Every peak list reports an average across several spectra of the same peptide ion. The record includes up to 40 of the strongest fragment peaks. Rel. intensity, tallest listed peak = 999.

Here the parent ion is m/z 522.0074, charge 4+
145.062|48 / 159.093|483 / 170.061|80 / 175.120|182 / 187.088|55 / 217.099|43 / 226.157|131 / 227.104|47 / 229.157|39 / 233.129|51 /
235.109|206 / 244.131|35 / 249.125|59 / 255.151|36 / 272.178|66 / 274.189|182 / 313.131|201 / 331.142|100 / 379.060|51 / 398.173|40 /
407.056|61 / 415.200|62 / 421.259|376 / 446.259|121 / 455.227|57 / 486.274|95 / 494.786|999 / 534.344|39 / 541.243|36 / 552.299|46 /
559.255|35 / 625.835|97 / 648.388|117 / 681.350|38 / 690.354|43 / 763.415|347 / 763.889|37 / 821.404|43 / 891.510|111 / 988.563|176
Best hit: GSWLDFEFDPKDNLFVR
Assignment confidence: high
Close rivals: nothing close
Source protein: DNA-directed RNA polymerase subunit beta (rpoB, P0A8V2)
Position in protein: 181-197
Organism: Escherichia coli
Matched peaks: [(145.062, "b2"), (159.093, "immonium W"), (175.120, "y1"), (226.157, "PK internal"), (244.131, "KD internal"), (274.189, "y2"), (313.131, "b3-H2O"), (331.142, "b3"), (415.200, "WLD internal"), (421.259, "y3"), (446.259, "y7²⁺"), (455.227, "PKDN internal"), (486.274, "y8-NH3²⁺"), (494.786, "y8²⁺"), (534.344, "y4"), (541.243, "b5-H2O"), (552.299, "y9²⁺"), (559.255, "b5"), (625.835, "y10²⁺"), (648.388, "y5"), (681.350, "y11-H2O²⁺"), (690.354, "y11²⁺"), (763.415, "y6"), (763.889, "y12²⁺"), (821.404, "y13²⁺"), (891.510, "y7"), (988.563, "y8")]

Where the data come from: The biological source of the sample is Escherichia coli. Ion dissociation was performed by HCD.